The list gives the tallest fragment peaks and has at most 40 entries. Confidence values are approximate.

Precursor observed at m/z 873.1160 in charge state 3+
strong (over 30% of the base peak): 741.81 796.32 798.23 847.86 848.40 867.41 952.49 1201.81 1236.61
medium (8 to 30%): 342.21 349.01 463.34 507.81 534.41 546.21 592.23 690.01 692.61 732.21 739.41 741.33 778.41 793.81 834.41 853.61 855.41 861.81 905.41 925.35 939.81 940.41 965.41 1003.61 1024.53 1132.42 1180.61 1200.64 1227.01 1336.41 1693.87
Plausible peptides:
* IIEQEPLELSEAELVQGFENMAK [probable]
Error: +10.3 ppm; Explained intensity: 53%; Bond coverage: 11 of 22; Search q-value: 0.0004; Observed mass: 2616.326 Da; Stretches of unproven order: I1-E8, L9-E11, A12-E13, A22-K23
Assigned peaks:
m/z 349.01: y3
m/z 463.34: y4
m/z 592.23: y5
m/z 739.41: y6
m/z 741.81: b13(2+)
m/z 778.41: y7-H2O
m/z 796.32: y7
m/z 798.23: b14(2+)
m/z 847.86: b15(2+)
m/z 867.41: precursor-H2O(3+)
m/z 939.81: b17(2+)
m/z 952.49: b8
m/z 1200.64: b21(2+)
m/z 1227.01: b22-H2O(2+)
m/z 1336.41: y12
m/z 1693.87: b15

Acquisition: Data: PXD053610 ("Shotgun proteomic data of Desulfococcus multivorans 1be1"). Derived from Desulfococcus multivorans DSM 2059. Sample details: strain: 1be1 (DSM 2059); material: cells; extract: whole-cell lysate, tryptic digest (soluble proteins, shotgun). The enzyme used for digestion was trypsin. Run on Bruker Daltonics amaZon series. Expect fragment mass errors of up to 0.5 m/z.